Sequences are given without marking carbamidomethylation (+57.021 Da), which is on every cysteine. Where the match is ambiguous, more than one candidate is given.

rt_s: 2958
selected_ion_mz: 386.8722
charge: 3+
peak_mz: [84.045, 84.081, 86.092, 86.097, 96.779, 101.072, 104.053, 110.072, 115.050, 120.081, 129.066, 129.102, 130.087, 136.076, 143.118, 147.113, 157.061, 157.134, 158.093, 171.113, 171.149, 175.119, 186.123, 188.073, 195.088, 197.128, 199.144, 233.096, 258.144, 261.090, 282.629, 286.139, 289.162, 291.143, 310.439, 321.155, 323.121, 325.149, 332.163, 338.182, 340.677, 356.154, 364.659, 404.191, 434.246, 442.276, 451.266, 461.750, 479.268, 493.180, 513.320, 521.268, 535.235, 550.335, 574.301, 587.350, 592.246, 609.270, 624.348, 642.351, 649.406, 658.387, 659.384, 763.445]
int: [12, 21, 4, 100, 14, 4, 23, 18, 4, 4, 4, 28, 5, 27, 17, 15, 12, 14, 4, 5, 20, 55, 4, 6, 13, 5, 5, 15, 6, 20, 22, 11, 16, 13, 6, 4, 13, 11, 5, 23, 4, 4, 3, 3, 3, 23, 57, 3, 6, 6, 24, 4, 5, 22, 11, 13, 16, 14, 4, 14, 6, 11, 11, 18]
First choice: SNGHNVVIYR, probability 0.99
Chemical formula: C50H79N17O15
Monoisotopic mass: 1157.5942 Da
Precursor error: +0.5 ppm
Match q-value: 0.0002
Taxon: Escherichia coli
Fragment assignments:
86.10,L/I immonium
451.27,y3
175.12,y1
136.08,Y immonium
338.18,y2
550.34,y4
171.15,internal VV-CO
110.07,H immonium
763.45,y6
592.25,b6-NH3
609.27,b6
195.09,internal GH
649.41,y5
479.27,y8 2+
493.18,b5-NH3
199.14,internal VV
158.09,y1-NH3
321.16,y2-NH3

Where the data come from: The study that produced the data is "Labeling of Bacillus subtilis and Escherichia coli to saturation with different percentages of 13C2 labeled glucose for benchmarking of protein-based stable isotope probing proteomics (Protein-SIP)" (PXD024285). The study's record names Escherichia coli and Bacillus subtilis subsp. subtilis 6051-HGW. Enzyme: trypsin. These are HCD spectra acquired on Q Exactive Plus.